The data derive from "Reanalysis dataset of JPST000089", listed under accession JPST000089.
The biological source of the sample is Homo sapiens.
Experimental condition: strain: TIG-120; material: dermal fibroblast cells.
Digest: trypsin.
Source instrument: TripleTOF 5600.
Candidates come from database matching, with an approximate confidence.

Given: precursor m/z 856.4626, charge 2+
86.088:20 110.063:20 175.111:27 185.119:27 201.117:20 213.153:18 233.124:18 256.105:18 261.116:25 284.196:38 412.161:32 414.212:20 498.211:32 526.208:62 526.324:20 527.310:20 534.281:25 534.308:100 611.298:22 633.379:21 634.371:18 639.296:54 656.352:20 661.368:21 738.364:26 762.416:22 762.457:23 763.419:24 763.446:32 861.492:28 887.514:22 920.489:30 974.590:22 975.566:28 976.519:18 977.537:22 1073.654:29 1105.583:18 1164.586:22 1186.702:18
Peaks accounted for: {"y8": 887.514, "y11": 1186.702, "b3": 412.161, "b4": 526.208, "b5": 639.296, "b6": 738.364, "a4": 498.211, "a5": 611.298}
Candidate: [-17.0265]-QYHNLVSIINGETLK (90%)
Modified residues: cyclisation to pyroglutamate on the N-terminus; Formula: C77H122N20O24; Monoisotopic mass: 1710.8941 Da; Precursor mass error: +9.7 ppm; Share of listed intensity explained: 25%; From protein: Matrix-remodeling-associated protein 5 (MXRA5, Q9NR99); Observed mass: 1710.911 Da; Residues the ladder does not order: Q1-H3, I8-K15